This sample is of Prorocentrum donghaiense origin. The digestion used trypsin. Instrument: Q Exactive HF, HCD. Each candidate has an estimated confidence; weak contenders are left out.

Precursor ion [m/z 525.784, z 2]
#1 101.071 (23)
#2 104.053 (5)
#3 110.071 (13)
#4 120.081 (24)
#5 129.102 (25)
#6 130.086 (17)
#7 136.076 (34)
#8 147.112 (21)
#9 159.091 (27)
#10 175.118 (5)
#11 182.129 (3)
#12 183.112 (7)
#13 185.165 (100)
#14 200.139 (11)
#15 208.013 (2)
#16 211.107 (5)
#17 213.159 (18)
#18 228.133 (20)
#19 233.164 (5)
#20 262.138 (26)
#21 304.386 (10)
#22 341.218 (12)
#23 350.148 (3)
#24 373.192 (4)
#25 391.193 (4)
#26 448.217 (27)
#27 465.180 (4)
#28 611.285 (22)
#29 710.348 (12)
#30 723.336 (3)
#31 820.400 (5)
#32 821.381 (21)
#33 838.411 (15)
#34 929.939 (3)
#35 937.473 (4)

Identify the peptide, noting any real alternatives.
IVQVYWDK - high, 99%

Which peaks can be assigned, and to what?
147.112 -> y1+, 262.138 -> y2+, 448.217 -> y3+, 611.285 -> y4+, 710.348 -> y5+, 838.411 -> y6+, 937.473 -> y7+, 213.159 -> b2+, 341.218 -> b3+, 129.102 -> y1-H2O+, 130.086 -> y1-NH3+, 820.400 -> y6-H2O+, 821.381 -> y6-NH3+, 185.165 -> a2+, 200.139 -> int VQ-CO, 228.133 -> int VQ, 350.148 -> int YW, 391.193 -> int QVY, 101.071 -> imm(Q), 136.076 -> imm(Y), 159.091 -> imm(W)

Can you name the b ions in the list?
b2 and b3.

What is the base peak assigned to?
The ion at m/z 185.165 is a2+, corresponding to the first 2 residues (IV), charge 1+, minus CO.

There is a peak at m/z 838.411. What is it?
The peak at m/z 838.411 belongs to y6+, i.e. the last 6 residues (QVYWDK), charge 1+.

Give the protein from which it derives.
PCI domain-containing protein (PCOR1329_LOCUS824, A0ABN9P8U8, Prorocentrum cordatum), residues 37 to 44.